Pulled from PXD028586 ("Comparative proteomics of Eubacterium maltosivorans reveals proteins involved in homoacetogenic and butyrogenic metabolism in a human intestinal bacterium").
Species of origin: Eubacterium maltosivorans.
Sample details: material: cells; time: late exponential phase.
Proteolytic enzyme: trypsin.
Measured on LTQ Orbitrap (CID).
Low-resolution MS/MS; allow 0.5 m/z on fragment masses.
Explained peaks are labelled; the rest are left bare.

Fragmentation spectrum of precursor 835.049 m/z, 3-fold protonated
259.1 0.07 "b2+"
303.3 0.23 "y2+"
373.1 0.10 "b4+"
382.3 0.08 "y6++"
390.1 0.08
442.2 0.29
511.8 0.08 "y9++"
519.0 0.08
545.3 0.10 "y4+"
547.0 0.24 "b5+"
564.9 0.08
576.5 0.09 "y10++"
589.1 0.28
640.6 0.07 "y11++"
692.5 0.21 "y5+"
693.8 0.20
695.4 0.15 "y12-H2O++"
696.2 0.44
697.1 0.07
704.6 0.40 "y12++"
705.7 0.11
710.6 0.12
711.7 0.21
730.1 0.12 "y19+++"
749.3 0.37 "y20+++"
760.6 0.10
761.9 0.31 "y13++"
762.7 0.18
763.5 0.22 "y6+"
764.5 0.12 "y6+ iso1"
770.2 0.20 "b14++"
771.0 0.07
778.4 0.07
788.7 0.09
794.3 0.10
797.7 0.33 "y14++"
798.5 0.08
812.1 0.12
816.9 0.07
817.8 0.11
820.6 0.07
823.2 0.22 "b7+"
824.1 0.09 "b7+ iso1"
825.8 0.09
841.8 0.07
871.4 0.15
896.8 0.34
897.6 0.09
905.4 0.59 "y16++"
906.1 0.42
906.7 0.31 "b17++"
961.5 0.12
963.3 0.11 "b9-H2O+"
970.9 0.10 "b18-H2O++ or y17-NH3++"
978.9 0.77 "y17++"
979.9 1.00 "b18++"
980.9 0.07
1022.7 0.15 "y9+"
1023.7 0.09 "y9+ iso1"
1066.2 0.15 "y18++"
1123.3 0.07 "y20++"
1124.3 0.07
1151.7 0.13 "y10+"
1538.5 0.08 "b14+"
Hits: {"[Gln->pyro-Glu]-QFGGC[Propionamide]FESADQKEGMAAFLEKR": "very high"}
Mods: cyclisation to pyroglutamate on the N-terminus and propionamide on C5
Chemical formula: C109H163N29O35S2
Share of listed intensity explained: 62%
Bond coverage: 17 of 21
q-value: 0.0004
Protein match: short-chain-enoyl-CoA hydratase (CPZ25_015200, A0A4P9CAJ7)
Protein's organism: Eubacterium maltosivorans
Observed mass: 2502.125 Da
Stretches of unproven order: Q1-F2, M15-A16, L19-E20, K21-R22